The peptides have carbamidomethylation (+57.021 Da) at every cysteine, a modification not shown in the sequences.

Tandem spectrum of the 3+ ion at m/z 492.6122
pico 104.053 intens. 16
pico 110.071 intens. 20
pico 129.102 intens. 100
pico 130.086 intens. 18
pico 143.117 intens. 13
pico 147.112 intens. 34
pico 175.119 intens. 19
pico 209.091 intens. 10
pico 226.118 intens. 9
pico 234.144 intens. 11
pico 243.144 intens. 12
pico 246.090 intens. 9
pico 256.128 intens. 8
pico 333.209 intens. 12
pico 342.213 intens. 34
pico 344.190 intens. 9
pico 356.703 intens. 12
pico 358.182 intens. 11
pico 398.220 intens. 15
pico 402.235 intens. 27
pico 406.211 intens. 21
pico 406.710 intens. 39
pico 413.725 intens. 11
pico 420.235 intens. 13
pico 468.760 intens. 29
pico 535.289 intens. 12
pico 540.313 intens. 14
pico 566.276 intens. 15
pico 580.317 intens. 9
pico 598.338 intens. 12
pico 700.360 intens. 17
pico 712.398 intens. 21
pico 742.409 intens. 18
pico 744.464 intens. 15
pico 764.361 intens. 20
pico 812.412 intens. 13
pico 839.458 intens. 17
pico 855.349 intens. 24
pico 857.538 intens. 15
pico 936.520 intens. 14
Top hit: NKTPVPPPKDPASK
How sure: 99%
Could also be: nothing close
Modified residues: none
Molecular formula: C66H110N18O20
Theoretical neutral mass: 1474.8144 Da
Share of listed intensity explained: 46%
Order not fixed by the main ion series: N1-K2, P4-V5, P8-D10, P11-A12
Fragment assignments: 129.102 -> y_1-H2O; 147.112 -> y_1; 468.760 -> y_9²⁺; 402.235 -> y_4; 742.409 -> y_7; 130.086 -> y_1-NH3; 839.458 -> y_8; 540.313 -> b_5; 936.520 -> y_9; 420.235 -> y_8²⁺; 535.289 -> internal PPPKD; 243.144 -> b_2; 234.144 -> y_2; 226.118 -> b_2-NH3; 344.190 -> b_3; 256.128 -> internal PAS

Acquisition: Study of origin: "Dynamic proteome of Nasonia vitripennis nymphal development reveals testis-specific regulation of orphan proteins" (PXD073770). Sample organism: Nasonia vitripennis. Enzyme: trypsin. The mass spectrometer was Q Exactive HF.